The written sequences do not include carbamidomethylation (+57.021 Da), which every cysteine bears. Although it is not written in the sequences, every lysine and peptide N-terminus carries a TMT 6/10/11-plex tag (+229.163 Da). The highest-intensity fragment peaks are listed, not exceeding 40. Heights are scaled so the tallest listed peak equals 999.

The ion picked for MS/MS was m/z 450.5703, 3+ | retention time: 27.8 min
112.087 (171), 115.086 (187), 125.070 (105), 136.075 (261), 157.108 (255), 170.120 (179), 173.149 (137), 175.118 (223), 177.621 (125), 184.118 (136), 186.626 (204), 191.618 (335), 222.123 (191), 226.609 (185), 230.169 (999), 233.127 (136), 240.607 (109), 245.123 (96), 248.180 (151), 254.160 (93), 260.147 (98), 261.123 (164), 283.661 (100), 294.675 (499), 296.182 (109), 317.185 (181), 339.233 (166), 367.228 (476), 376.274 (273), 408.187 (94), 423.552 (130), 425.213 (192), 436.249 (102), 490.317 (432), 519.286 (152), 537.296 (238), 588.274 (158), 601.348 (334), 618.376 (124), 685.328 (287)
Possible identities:
1) HST(+79.97)PQNK	moderate, 65%
2) HS(+79.97)TPQNK	very weak, 30%
Protein: Deoxynucleotidyltransferase terminal-interacting protein 2 (DNTTIP2, Q5QJE6); Neutral mass: 1348.689 Da
Fragment matches for the leading candidate: 376.274 -> y1, 490.317 -> y2, 618.376 -> y3, 367.228 -> b1, 184.118 -> b1++, 601.348 -> y3-NH3, 436.249 -> b2-H2O, 537.296 -> b3-H3PO4, 339.233 -> a1, 230.169 -> whole tag

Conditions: Taxonomy: Homo sapiens. The enzyme used for digestion was trypsin. MS used: Q Exactive.